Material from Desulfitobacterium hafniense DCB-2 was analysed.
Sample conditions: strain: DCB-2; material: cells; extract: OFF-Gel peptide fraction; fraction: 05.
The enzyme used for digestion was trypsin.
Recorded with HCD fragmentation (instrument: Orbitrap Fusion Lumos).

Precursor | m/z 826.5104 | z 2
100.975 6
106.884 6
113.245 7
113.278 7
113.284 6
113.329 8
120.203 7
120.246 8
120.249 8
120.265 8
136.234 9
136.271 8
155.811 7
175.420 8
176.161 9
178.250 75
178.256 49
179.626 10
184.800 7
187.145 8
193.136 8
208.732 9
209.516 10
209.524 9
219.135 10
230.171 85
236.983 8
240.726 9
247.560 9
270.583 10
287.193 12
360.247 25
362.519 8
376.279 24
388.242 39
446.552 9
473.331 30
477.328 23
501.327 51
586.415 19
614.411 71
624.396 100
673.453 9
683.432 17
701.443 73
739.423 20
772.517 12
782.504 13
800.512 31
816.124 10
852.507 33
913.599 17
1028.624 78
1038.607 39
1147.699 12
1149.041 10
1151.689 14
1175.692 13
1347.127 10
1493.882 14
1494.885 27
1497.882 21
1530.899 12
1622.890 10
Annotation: 376.279 -> y1; 477.328 -> y2; 624.396 -> y3; 739.423 -> y4; 852.507 -> y5; 1038.607 -> y7; 1151.689 -> y8; 287.193 -> b1; 388.242 -> b2; 501.327 -> b3; 614.411 -> b4; 701.443 -> b5; 800.512 -> b6; 913.599 -> b7; 1028.624 -> b8; 1175.692 -> b9; 683.432 -> b5-H2O; 782.504 -> b6-H2O; 360.247 -> a2; 473.331 -> a3; 586.415 -> a4; 673.453 -> a5; 772.517 -> a6; 1147.699 -> a9; 230.171 -> whole tag
Call: (tmt)-GTLLSVLDFTK(tmt) (99%)
Chemical formula: C71[13C]8H132N14[15N]2O21
Monoisotopic mass: 1650.9962 Da
Precursor mass error: +6.1 ppm
Matched intensity: 64%
Backbone bonds with an ion: 10 of 10
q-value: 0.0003
From protein: DNA mismatch repair protein MutS (mutS, Q24X61)
Location: 284-294
Observed mass: 1651.006 Da
Residues the ladder does not order: none